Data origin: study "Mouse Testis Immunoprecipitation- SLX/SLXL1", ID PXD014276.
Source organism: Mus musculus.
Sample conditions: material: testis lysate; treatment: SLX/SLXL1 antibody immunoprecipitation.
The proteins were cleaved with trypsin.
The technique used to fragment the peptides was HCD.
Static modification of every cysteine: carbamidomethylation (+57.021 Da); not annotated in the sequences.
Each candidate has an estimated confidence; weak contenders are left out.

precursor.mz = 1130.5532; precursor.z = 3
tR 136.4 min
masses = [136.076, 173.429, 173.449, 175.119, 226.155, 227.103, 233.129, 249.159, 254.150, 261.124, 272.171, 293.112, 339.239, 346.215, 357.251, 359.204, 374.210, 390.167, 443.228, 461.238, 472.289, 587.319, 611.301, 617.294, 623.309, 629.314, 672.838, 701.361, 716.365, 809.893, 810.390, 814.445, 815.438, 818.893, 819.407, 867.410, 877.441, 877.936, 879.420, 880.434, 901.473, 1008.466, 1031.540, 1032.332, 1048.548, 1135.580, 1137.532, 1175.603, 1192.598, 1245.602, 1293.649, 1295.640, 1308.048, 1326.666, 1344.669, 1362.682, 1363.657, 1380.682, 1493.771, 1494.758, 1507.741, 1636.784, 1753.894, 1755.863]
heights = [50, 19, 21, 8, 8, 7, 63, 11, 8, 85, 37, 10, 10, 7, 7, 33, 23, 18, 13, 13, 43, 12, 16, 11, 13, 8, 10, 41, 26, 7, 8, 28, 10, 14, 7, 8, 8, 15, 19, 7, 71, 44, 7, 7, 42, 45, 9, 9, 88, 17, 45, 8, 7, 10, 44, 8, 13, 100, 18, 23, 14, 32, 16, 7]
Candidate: LGTIDEPKFEDVYEPYISTGSFSINDLSPR
Confidence: high, 99%
Formula: C153H229N35O52
Intensity explained: 83%
Species: Mus musculus
Observed mass: 3388.638 Da
Order not shown by the fragments: L1-E6, P7-D11
Assignments: 175.12: y1; 272.17: y2; 359.20: y3; 472.29: y4; 587.32: y5; 701.36: y6; 814.45: y7; 901.47: y8; 1048.55: y9; 1135.58: y10; 1192.60: y11; 1293.65: y12; 1380.68: y13; 1493.77: y14; 1753.89: y16; 877.44: y16^2; 629.31: b6; 1245.60: b11; 623.31: b11^2; 1344.67: b12; 672.84: b12^2; 1507.74: b13; 1636.78: b14; 818.89: b14^2; 867.41: b15^2; 1362.68: y13-18; 1363.66: y13-17; 254.15: b3-18; 611.30: b6-18; 1326.67: b12-18; 809.89: b14-18^2; 810.39: b14-17^2; 226.16: internal PK; 227.10: internal EP; 233.13: internal PY-28; 261.12: internal PY; 293.11: internal YE; 374.21: internal PYI; 390.17: internal YEP; 461.24: internal PYIS; 617.29: internal PKFED; 716.37: internal PKFEDV; 136.08: imm. Y; 877.94: y16^2 13C